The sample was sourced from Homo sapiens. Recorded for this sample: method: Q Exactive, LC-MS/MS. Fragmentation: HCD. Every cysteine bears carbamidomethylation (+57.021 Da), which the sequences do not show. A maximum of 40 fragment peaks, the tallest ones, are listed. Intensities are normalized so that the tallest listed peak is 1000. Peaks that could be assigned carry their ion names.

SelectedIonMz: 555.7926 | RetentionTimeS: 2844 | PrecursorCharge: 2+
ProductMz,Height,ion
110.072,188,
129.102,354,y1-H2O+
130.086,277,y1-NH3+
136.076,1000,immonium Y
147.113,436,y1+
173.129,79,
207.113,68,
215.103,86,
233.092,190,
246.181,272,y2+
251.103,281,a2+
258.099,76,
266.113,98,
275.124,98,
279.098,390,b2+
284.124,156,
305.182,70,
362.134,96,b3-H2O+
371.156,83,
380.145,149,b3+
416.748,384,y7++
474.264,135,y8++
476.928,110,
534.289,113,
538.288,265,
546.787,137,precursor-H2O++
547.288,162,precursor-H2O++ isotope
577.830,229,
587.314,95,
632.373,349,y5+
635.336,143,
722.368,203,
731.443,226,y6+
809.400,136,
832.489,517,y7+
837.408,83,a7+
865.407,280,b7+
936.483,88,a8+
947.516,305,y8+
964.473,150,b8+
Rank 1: YDTVTREVK, firm
PTMs: none
Calculated monoisotopic mass: 1109.5717 Da
Precursor mass error: -0.9 ppm
Share of listed intensity explained: 71%
Backbone bonds with an ion: 6 of 8
From protein: Adipocyte plasma membrane-associated protein (APMAP, Q9HDC9)
Position in protein: 242-250
Protein's organism: Homo sapiens
Measured neutral mass: 1109.571 Da
Stretches of unproven order: T5-E7